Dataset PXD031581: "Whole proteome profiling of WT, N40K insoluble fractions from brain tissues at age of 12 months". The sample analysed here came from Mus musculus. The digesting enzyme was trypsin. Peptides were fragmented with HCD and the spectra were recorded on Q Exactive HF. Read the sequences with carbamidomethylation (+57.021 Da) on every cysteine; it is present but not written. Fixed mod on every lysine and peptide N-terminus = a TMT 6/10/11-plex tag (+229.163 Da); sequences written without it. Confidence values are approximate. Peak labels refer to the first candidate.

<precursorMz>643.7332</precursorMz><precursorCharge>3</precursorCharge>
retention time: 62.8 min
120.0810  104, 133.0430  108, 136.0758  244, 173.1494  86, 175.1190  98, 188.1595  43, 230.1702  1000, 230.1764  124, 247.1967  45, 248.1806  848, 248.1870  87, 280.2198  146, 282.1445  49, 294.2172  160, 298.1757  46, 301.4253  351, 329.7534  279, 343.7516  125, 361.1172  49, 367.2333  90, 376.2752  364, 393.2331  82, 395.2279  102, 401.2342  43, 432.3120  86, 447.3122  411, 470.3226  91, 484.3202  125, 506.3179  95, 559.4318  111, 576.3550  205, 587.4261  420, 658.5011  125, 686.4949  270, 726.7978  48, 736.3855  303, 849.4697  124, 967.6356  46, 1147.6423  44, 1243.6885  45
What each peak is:
- 376.2752: y1
- 447.3122: y2
- 576.3550: y3
- 736.3855: y4
- 849.4697: y5
- 1243.6885: y9
- 587.4261: b1
- 294.2172: b1++
- 686.4949: b2
- 343.7516: b2++
- 967.6356: b5
- 484.3202: b5++
- 559.4318: a1
- 658.5011: a2
- 282.1445: int PPS
- 298.1757: int PSL
- 361.1172: int CEA
- 395.2279: int PPSL
- 133.0430: imm. C(cam)
- 230.1702: intact tag
Ranked matches:
1. KVPPSLLCEAK, probability 99%
PTMs: only the fixed ones; Chemical formula: C79[13C]12H156N17[15N]3O22S; Theoretical neutral mass: 1928.1737 Da; Precursor mass error: +2.1 ppm; Explained intensity: 58%; Bond coverage: 8 of 10; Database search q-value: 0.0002; Organism: Mus musculus